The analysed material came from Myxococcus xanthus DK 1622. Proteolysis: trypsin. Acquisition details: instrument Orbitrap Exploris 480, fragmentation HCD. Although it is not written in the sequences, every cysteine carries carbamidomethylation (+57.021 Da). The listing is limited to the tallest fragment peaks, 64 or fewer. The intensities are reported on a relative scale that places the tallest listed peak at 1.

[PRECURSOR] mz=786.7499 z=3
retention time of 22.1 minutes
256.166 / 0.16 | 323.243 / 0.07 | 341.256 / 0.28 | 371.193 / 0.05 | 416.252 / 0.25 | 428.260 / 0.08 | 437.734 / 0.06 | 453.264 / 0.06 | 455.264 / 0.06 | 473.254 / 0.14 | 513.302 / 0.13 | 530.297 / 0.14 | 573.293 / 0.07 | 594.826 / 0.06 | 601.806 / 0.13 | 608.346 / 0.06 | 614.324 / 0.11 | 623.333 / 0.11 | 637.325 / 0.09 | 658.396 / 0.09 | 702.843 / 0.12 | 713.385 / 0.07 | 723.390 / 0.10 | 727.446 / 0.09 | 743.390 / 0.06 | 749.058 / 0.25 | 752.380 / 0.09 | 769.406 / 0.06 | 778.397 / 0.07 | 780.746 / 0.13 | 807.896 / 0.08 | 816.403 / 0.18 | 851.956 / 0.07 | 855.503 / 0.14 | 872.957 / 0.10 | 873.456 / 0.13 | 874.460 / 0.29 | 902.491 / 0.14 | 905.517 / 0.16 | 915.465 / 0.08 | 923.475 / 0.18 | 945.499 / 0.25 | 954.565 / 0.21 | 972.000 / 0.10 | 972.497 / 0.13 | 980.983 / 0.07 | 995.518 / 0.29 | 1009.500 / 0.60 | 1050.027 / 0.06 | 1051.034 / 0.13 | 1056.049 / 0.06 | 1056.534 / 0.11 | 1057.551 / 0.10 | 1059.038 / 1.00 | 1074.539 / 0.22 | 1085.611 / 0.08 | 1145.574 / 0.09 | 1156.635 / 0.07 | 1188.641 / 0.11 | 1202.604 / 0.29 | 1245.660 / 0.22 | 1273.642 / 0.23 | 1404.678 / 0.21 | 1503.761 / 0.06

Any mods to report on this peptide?
Modifications to report: none.

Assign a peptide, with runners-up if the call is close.
LKVGDTIQVMAGAEASEKNPATK (confident, 99%)

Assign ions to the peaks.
{"323.243": "b3-H2O", "341.256": "b3", "416.252": "y4", "437.734": "y8++", "473.254": "y9++", "513.302": "b5", "530.297": "y5", "573.293": "y11++", "601.806": "y12++", "637.325": "y13++", "658.396": "y6", "702.843": "y14++", "727.446": "b7", "749.058": "y22+++", "752.380": "y15++", "769.406": "y7-H2O", "780.746": "parent-H2O+++", "807.896": "y16-NH3++", "816.403": "y16++", "855.503": "b8", "872.957": "y17++", "873.456": "y17++ isotope", "874.460": "y8", "923.475": "y18++", "945.499": "y9", "954.565": "b9", "972.000": "b19++", "972.497": "b19++ isotope", "980.983": "y19++", "1009.500": "y20++", "1050.027": "y21-H2O++", "1056.049": "b21++", "1056.534": "y10-H2O", "1059.038": "y21++", "1074.539": "y10", "1085.611": "b10", "1145.574": "y11", "1156.635": "b11", "1202.604": "y12", "1273.642": "y13", "1404.678": "y14", "1503.761": "y15"}